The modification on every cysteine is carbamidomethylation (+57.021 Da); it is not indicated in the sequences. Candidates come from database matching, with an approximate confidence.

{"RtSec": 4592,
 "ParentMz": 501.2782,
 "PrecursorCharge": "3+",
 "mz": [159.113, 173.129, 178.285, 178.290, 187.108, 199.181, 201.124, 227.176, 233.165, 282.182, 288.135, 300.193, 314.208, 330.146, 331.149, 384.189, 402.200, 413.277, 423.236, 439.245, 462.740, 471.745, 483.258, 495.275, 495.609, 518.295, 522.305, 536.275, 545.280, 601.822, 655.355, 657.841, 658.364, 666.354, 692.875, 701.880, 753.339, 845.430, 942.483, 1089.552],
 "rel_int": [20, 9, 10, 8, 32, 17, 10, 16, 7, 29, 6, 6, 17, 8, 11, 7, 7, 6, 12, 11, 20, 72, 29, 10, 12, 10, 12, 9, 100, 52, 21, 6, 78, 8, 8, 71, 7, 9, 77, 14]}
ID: VSLLFPW[Trp->Kynurenin]HTLER
Est. probability: 90%
Lower-ranked matches: none found
Modifications: oxidation to kynurenine on W7 | Formula: C71H108N18O18 | Matched intensity: 85% | Cleavages seen: 8 of 11 | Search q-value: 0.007 | Protein: Pyridoxine/pyridoxamine 5'-phosphate oxidase (pdxH, Q8X647) | Protein positions: 99-110 | Taxon: Escherichia coli | Order not shown by the fragments: T9-R12
Peak assignments:
  518.30 y4
  655.36 y5
  845.43 y6
  942.48 y7
  471.75 y7 2+
  1089.55 y8
  545.28 y8 2+
  601.82 y9 2+
  658.36 y10 2+
  439.25 y10 3+
  701.88 y11 2+
  187.11 b2
  300.19 b3
  413.28 b4
  462.74 y7-H2O 2+
  536.28 y8-H2O 2+
  692.88 y11-H2O 2+
  282.18 b3-H2O
  159.11 a2
  495.28 p-H2O 3+
  173.13 int(SL-CO)
  199.18 int(LL-CO)
  201.12 int(SL)
  227.18 int(LL)
  288.14 int(PW[Trp->Kynurenin])
  314.21 int(SLL)
  495.61 p-H2O 3+ 13C

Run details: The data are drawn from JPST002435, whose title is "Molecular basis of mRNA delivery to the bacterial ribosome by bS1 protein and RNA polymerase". This sample is of Escherichia coli origin. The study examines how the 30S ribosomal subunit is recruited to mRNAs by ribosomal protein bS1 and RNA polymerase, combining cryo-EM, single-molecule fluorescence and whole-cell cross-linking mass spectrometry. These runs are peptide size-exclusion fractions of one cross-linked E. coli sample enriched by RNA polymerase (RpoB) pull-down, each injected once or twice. Sample conditions: fraction: peptide SEC fraction 11. Proteolysis was carried out with trypsin. The measurements used Orbitrap Fusion Lumos as the mass spectrometer and HCD for fragmentation.